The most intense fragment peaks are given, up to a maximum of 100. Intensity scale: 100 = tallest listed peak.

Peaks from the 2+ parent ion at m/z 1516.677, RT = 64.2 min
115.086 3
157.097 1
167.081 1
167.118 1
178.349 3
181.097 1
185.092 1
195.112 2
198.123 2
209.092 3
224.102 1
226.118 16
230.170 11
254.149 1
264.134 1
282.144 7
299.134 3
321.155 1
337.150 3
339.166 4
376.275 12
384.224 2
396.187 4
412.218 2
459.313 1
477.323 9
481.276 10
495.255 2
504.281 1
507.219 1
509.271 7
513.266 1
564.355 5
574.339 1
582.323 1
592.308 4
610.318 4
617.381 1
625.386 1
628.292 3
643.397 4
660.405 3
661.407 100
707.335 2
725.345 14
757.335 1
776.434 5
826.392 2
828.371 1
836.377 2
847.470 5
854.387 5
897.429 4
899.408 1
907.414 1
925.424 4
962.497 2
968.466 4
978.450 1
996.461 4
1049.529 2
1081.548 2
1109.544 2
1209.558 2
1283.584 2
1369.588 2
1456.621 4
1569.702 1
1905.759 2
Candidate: [Acetyl]-AEPQPPSGGLTDEAALSC[Carbamidomethyl]C[Carbamidomethyl]SDADPSTK[TMT6plex] (0.90)
Modified residues: acetylation on the N-terminus, carbamidomethylation on C18, carbamidomethylation on C19 and a TMT 6/10/11-plex tag on K27
Explained intensity: 68%
Bond coverage: 12 of 26
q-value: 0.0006
Species: Homo sapiens
Precursor neutral mass: 3031.339 Da
Peaks accounted for: 661.41 is y4, 226.12 is PQ internal, 376.28 is y1, 230.17 is cleaved tag, 477.32 is y2, 282.14 is PPS internal, 509.27 is PPSGGL internal, 847.47 is y6, 564.36 is y3, 776.43 is y5, 396.19 is PPSGG internal, 1456.62 is y11, 643.40 is y4-H2O, 339.17 is PPSG internal, 299.13 is PSGG internal, 412.22 is PSGGL internal, 195.11 is PP internal, 198.12 is PQ-CO internal, 1049.53 is y8, 962.50 is y7, 1209.56 is y9, 1369.59 is y10, 185.09 is PS internal, 167.08 is PS-H2O internal, 513.27 is PSGGLT internal, 264.13 is PPS-H2O internal, 459.31 is y2-H2O, 1569.70 is y12, 157.10 is PS-CO internal, 167.12 is PP-CO internal

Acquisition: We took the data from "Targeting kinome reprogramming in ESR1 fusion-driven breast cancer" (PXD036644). The study's record names Homo sapiens and Mus musculus. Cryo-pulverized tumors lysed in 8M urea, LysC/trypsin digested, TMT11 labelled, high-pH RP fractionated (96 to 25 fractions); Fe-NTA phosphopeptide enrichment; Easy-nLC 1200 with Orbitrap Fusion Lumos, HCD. The sample: material: patient-derived xenograft tumor; clinical group: ER-positive breast cancer; fraction: 04. Peptides were produced with trypsin as the protease. Fragmentation: HCD.